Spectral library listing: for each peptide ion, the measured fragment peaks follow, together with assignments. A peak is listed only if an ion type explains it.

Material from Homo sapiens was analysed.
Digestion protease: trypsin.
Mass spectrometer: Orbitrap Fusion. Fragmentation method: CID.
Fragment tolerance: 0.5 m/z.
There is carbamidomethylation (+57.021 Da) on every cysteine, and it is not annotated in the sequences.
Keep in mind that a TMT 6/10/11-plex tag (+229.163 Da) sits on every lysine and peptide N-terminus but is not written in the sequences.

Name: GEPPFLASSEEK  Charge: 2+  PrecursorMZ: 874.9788
```text
1333.51/100 [y10]
667.45/60 [y10^2]
416.25/47 [b2]
808.41/25 [y5]
1334.47/25 [y10 M+1]
376.30/22 [y1]
388.19/21 [a2]
757.32/14 [b5]
505.49/13 [y2]
721.42/13 [y4]
634.28/8 [y3]
```
Confidence: 0.99